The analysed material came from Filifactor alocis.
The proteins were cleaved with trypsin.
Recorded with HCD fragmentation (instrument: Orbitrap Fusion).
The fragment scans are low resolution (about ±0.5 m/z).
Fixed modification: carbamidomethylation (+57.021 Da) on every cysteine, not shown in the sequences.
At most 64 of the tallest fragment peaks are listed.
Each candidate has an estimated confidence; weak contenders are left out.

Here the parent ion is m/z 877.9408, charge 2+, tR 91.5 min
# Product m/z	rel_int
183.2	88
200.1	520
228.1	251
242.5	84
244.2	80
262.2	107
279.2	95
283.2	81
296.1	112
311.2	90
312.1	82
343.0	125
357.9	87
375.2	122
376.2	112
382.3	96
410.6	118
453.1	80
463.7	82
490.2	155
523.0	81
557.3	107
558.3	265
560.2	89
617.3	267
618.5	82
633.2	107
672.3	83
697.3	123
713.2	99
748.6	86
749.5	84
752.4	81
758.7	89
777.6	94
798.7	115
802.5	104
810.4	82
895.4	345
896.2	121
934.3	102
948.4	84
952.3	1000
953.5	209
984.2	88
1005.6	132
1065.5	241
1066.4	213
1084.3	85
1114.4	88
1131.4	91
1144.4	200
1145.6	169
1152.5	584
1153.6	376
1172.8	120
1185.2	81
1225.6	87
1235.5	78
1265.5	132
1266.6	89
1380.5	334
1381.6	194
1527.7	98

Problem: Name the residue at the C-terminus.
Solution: R = arginine.

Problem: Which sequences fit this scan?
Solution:
- NLFDLSIGYDNQISR (confidence 0.99)

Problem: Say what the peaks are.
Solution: y8 = 952.3; y10 = 1152.5; a2 = 200.1; y10 isotope = 1153.6; y7 = 895.4; y12 = 1380.5; y5 = 617.3; b2 = 228.1; y9 = 1065.5; y8 isotope = 953.5; y12 isotope = 1381.6; b4 = 490.2; y11 = 1265.5; y3 or b3 = 375.2; y7 isotope = 896.2; y2 = 262.2; y11++ = 633.2; y13 = 1527.7; y11 isotope = 1266.6; b6-H2O = 672.3; y5 isotope = 618.5; y2-H2O = 244.2; b11-NH3 = 1235.5

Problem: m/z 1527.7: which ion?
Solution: You are looking at y13 at m/z 1527.7, which corresponds to the last 13 residues (FDLSIGYDNQISR), charge 1+.

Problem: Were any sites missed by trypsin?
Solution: The peptide contains none.

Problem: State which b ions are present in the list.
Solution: b2 and b4.

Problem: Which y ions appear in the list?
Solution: y2, y5, y7, y8, y9, y10, y11, y12 and y13.